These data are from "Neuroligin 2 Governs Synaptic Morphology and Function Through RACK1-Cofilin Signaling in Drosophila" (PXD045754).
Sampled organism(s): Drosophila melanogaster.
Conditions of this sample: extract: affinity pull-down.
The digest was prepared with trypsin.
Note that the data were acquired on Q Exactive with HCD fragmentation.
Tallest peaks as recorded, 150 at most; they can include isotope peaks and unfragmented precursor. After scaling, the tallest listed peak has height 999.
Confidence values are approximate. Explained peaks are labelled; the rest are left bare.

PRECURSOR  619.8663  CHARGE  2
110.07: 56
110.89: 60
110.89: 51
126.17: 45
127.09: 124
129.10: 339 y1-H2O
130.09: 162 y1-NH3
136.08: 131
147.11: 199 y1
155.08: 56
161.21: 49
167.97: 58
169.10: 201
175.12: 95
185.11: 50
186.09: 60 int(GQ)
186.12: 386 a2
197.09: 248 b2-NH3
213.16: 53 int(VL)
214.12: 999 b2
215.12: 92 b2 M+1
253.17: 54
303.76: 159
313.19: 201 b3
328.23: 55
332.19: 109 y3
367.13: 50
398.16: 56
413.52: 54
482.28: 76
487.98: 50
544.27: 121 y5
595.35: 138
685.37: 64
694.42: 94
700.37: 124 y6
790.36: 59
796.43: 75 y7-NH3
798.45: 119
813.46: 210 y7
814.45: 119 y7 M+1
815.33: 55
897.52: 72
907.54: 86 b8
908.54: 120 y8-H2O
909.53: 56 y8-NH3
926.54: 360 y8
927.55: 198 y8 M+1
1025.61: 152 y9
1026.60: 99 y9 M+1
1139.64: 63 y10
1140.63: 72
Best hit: VNVLIRPDGQK (confident)
Theoretical neutral mass: 1237.7143 Da
Intensity explained: 68%
Bond coverage: 8 of 10
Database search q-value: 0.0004
Neutral mass: 1237.718 Da
Stretches of unproven order: P7-D8, G9-Q10